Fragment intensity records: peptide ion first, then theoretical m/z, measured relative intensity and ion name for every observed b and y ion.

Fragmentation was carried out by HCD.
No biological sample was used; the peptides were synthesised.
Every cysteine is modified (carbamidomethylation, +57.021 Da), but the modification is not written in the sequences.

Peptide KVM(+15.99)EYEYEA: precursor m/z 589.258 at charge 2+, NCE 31
- 219.098	86 (y2)
- 228.171	7 (b2)
- 375.206	63 (b3)
- 382.161	31 (y3)
- 398.681	28 (b6(2+))
- 504.249	95 (b4)
- 667.312	213 (b5)
- 796.355	999 (b6)
- 959.418	563 (b7)
- 1088.460	57 (b8)

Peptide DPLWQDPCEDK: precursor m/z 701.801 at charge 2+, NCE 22
- 147.113	40 (y1)
- 213.087	225 (b2)
- 262.140	121 (y2)
- 326.171	914 (b3)
- 391.182	38 (y3)
- 446.179	6 (y7(2+))
- 512.250	564 (b4)
- 539.219	140 (y8(2+))
- 551.213	23 (y4)
- 595.761	264 (y9(2+))
- 640.309	302 (b5)
- 644.287	247 (y10(2+))
- 648.266	779 (y5)
- 755.336	329 (b6)
- 763.293	560 (y6)
- 852.389	5 (b7)
- 891.351	999 (y7)
- 1012.419	21 (b8)
- 1077.431	914 (y8)
- 1141.462	54 (b9)
- 1190.515	130 (y9)
- 1256.489	31 (b10)

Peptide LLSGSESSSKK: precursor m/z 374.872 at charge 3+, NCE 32
- 147.113	999 (y1)
- 227.175	260 (b2)
- 275.208	228 (y2)
- 362.240	127 (y3)
- 376.693	149 (y7(2+))
- 405.204	340 (y8(2+))
- 448.720	222 (y9(2+))
- 449.272	274 (y4)
- 536.304	887 (y5)
- 665.346	211 (y6)
- 752.378	373 (y7)
- 809.400	446 (y8)
- 896.432	342 (y9)

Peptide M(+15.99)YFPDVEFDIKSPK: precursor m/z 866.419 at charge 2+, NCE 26
- 244.166	84 (y2)
- 311.106	676 (b2)
- 331.198	103 (y3)
- 458.174	868 (b3)
- 459.293	54 (y4)
- 572.377	79 (y5)
- 637.835	154 (y11(2+))
- 711.369	334 (y12(2+))
- 769.323	23 (b6)
- 963.515	117 (y8)
- 1062.583	87 (y9)
- 1177.610	27 (y10)
- 1274.663	999 (y11)
- 1421.731	106 (y12)

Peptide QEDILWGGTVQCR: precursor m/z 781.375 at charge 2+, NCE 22
- 175.119	29 (y1)
- 258.108	76 (b2)
- 335.150	79 (y2)
- 373.135	126 (b3)
- 463.208	88 (y3)
- 482.227	11 (y8(2+))
- 486.219	213 (b4)
- 538.769	44 (y9(2+))
- 562.277	53 (y4)
- 595.311	6 (y10(2+))
- 599.304	248 (b5)
- 663.324	48 (y5)
- 720.346	188 (y6)
- 777.367	999 (y7)
- 785.383	170 (b6)
- 842.404	52 (b7)
- 899.426	16 (b8)
- 963.447	895 (y8)
- 1000.473	22 (b9)
- 1076.531	386 (y9)
- 1099.542	10 (b10)
- 1189.615	62 (y10)
- 1227.600	17 (b11)
- 1304.642	124 (y11)

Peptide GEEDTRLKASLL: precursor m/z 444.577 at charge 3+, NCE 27
- 132.102	269 (y1)
- 187.071	284 (b2)
- 245.186	41 (y2)
- 316.114	33 (b3)
- 451.295	330 (y8(2+))
- 508.809	151 (y9(2+))
- 544.273	16 (b10(2+))
- 573.330	999 (y10(2+))
- 600.815	39 (b11(2+))
- 637.851	28 (y11(2+))
- 929.469	13 (b8)

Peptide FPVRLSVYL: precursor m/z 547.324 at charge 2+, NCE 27
- 132.102	231 (y1)
- 245.128	44 (b2)
- 295.165	510 (y2)
- 344.197	8 (b3)
- 350.711	30 (b6(2+))
- 394.234	41 (y3)
- 400.245	98 (b7(2+))
- 473.790	222 (y8(2+))
- 481.266	5 (y4)
- 481.777	133 (b8(2+))
- 500.298	29 (b4)
- 613.382	29 (b5)
- 700.414	91 (b6)
- 750.451	45 (y6)
- 799.482	999 (b7)
- 849.519	140 (y7)
- 946.572	137 (y8)
- 962.546	441 (b8)

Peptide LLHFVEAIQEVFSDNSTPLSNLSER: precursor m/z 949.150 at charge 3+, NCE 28
- 175.119	64 (y1)
- 304.162	42 (y2)
- 364.234	61 (b3)
- 391.194	172 (y3)
- 458.248	290 (y8(2+))
- 462.271	32 (b8(2+))
- 504.278	56 (y4)
- 508.772	60 (y9(2+))
- 511.303	41 (b4)
- 526.300	111 (b9(2+))
- 590.822	325 (b10(2+))
- 610.371	62 (b5)
- 618.321	88 (y5)
- 640.356	101 (b11(2+))
- 705.353	186 (y6)
- 710.339	16 (y13(2+))
- 713.890	24 (b12(2+))
- 739.414	66 (b6)
- 757.406	18 (b13(2+))
- 783.873	39 (y14(2+))
- 810.451	179 (b7)
- 814.920	41 (b14(2+))
- 818.437	38 (y7)
- 871.941	22 (b15(2+))
- 915.489	999 (y8)
- 923.535	238 (b8)
- 965.981	15 (b17(2+))
- 1016.537	196 (y9)
- 1051.594	95 (b9)
- 1103.569	134 (y10)
- 1180.636	219 (b10)
- 1217.612	94 (y11)
- 1279.704	197 (b11)
- 1332.639	85 (y12)
- 1419.671	134 (y13)
- 1426.773	64 (b12)
- 1566.740	114 (y14)

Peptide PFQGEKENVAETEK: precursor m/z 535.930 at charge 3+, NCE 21
- 147.113	77 (y1)
- 245.128	456 (b2)
- 373.187	194 (b3)
- 377.203	62 (y3)
- 395.701	19 (y7(2+))
- 408.698	91 (b7(2+))
- 430.208	60 (b4)
- 460.222	31 (y8(2+))
- 465.719	58 (b8(2+))
- 506.246	91 (y4)
- 515.254	159 (b9(2+))
- 524.269	55 (y9(2+))
- 550.772	36 (b10(2+))
- 559.251	91 (b5)
- 577.283	308 (y5)
- 588.791	21 (y10(2+))
- 615.293	69 (b11(2+))
- 617.302	602 (y11(2+))
- 665.817	19 (b12(2+))
- 676.351	71 (y6)
- 681.331	999 (y12(2+))
- 687.346	28 (b6)
- 730.339	35 (b13(2+))
- 754.865	454 (y13(2+))
- 919.437	22 (y8)
- 1047.532	16 (y9)

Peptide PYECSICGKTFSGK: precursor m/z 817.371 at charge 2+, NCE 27
- 204.134	160 (y2)
- 261.123	443 (b2)
- 291.166	445 (y3)
- 390.166	500 (b3)
- 438.235	268 (y4)
- 539.282	398 (y5)
- 687.313	810 (y12(2+))
- 724.399	452 (y7)
- 750.313	284 (b6)
- 768.845	999 (y13(2+))
- 884.429	515 (y8)
- 1084.546	451 (y10)
- 1244.576	774 (y11)
- 1343.576	225 (b11)
- 1536.682	186 (y13)